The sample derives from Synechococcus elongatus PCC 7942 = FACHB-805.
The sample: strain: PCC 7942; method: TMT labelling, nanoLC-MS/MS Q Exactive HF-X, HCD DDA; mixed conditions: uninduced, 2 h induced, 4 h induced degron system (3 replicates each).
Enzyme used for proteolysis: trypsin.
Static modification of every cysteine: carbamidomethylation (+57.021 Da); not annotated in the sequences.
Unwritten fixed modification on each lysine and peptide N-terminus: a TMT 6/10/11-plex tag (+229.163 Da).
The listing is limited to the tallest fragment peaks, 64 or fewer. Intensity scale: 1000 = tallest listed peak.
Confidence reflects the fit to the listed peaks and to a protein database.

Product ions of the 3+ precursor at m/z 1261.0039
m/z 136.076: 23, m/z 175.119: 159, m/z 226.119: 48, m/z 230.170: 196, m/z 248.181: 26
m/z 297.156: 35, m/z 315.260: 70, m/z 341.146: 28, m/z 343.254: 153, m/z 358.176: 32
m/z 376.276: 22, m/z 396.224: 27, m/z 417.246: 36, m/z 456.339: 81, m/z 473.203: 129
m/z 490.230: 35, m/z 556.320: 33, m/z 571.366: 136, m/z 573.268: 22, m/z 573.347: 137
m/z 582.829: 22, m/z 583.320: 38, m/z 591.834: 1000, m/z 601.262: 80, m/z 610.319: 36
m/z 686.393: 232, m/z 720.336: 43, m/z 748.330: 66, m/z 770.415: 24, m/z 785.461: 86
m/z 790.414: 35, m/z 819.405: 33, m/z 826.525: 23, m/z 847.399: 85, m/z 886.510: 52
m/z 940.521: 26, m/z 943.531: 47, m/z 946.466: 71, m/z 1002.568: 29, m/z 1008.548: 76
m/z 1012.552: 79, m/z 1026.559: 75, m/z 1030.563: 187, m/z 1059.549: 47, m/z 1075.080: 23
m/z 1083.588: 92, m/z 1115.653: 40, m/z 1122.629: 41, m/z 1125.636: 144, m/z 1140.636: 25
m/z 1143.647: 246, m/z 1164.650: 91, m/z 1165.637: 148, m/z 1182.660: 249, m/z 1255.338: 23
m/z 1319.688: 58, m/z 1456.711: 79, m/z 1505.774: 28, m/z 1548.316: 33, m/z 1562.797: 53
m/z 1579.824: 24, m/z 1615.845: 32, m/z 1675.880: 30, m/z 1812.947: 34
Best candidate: LIDDVTGSLPPYDQFVVLGPQDPQAVVDRIER
Confidence: probable, 90%
Could also be: none close
Mods: only the fixed ones
Monoisotopic mass: 3779.9937 Da
Explained intensity: 87%
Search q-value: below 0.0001
Neutral mass: 3779.990 Da
Peak annotations:
591.834 → y10++
1182.660 → y10
1143.647 → b9
686.393 → b4
230.170 → cleaved tag
1030.563 → b8
175.119 → y1
343.254 → b1
1165.637 → y10-NH3
1125.636 → b9-H2O
573.347 → y4
571.366 → b3
473.203 → int PPYD
1083.588 → y19++
1164.650 → y10-H2O
785.461 → b5
456.339 → b2
601.262 → int PPYDQ
1012.552 → b8-H2O
315.260 → a1
748.330 → int PPYDQF
1319.688 → y23++
1562.797 → y14-NH3
886.510 → b6
226.119 → int PQ
943.531 → b7
1115.653 → a9
583.320 → y10-NH3++
417.246 → y3
610.319 → int PQAVVD
490.230 → int DQFV
297.156 → int PQA
790.414 → y14++
556.320 → y4-NH3
1548.316 → y28++
1615.845 → b13
358.176 → int PPY
1675.880 → y15-NH3
1002.568 → a8
1505.774 → y13-NH3
341.146 → int PQD
396.224 → int LGPQ
940.521 → y8-NH3
1579.824 → y14
770.415 → y6-NH3
136.076 → imm. Y
1255.338 → parent-NH3+++
1075.080 → y19-NH3++
582.829 → y10-H2O++